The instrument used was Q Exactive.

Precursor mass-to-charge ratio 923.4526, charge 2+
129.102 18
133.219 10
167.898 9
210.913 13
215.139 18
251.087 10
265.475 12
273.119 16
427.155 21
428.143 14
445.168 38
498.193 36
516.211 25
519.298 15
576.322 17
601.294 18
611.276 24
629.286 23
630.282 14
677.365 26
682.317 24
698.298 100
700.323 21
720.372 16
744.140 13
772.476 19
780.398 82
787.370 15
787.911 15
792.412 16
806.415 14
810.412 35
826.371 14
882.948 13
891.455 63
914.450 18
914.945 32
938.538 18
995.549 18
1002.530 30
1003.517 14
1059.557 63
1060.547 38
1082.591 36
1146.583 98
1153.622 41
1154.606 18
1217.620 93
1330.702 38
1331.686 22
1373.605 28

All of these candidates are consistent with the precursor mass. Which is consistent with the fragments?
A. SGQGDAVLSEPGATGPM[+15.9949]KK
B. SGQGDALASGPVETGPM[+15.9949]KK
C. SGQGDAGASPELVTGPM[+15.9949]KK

Candidate B.

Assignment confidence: confident
Ion assignments:
129.102: y1-H2O
273.119: b3
427.155: b5-H2O
428.143: b5-NH3
445.168: b5
498.193: b6-H2O
516.211: b6
519.298: y4
576.322: y5
601.294: a7
611.276: b7-H2O
629.286: b7
630.282: b7 isotope
677.365: y6
682.317: b8-H2O
700.323: b8
787.370: b9
806.415: y7
826.371: b10-H2O
891.455: precursor-CH4SO++
914.450: precursor-H2O++
914.945: precursor-NH3++
938.538: y9-CH4SO
995.549: y10-CH4SO
1002.530: y9
1003.517: y9 isotope
1059.557: y10
1060.547: y10 isotope
1082.591: y11-CH4SO
1146.583: y11
1153.622: y12-CH4SO
1154.606: y12-CH4SO isotope
1217.620: y12
1330.702: y13
1331.686: y13 isotope